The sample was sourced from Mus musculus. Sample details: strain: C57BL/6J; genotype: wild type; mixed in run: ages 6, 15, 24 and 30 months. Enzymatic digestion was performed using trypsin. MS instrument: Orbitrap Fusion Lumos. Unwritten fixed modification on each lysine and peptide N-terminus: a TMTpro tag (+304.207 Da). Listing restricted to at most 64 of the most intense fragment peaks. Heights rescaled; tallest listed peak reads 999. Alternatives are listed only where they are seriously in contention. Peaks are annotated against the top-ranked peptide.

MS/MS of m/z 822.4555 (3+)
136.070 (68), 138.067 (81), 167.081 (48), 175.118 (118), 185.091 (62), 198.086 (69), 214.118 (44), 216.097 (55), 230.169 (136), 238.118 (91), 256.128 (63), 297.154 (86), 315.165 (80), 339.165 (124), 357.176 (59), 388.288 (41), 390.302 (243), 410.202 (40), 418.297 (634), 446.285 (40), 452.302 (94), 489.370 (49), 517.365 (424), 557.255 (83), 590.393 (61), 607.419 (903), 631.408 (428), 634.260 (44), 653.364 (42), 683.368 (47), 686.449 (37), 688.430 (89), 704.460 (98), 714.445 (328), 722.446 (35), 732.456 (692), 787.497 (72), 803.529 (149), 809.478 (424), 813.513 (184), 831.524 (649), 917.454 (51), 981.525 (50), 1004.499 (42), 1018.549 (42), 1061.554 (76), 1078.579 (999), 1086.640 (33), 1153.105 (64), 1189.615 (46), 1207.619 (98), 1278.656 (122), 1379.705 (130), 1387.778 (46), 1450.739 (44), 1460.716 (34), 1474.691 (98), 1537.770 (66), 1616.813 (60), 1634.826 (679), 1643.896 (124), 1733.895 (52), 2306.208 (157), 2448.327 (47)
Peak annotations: internal-PS-H2O 167.081 | y1 175.118 | internal-PS 185.091 | internal-NT-H2O 198.086 | internal-VN 214.118 | internal-NT 216.097 | internal-PSA-H2O 238.118 | internal-PSA 256.128 | internal-VNT-H2O 297.154 | internal-VNT 315.165 | internal-PSAT 357.176 | a1 390.302 | b1 418.297 | a2 489.370 | b2 517.365 | internal-PSATAE 557.255 | y2-NH3 590.393 | y2 607.419 | b3 631.408 | a4 704.460 | b4-H2O 714.445 | y3 722.446 | b4 732.456 | a5 803.529 | y4 809.478 | b5-H2O 813.513 | b5 831.524 | y6 981.525 | y7-NH3 1061.554 | y7 1078.579 | b8 1086.640 | y8-H2O 1189.615 | y8 1207.619 | y9 1278.656 | y10 1379.705 | b11 1387.778 | y11 1450.739 | y12 1537.770 | y13-H2O 1616.813 | y13 1634.826 | y14 1733.895
Peptide candidates:
1. LVNTVPSATAEPGDSDKR	high, 99%
PTMs: only the fixed ones
Elemental formula: C93[13C]14H179N25[15N]4O36
Calculated monoisotopic mass: 2464.3419 Da
Precursor mass error: +1.1 ppm
Matched intensity: 84%
Protein's organism: Mus musculus
Residues the ladder does not order: G13-D14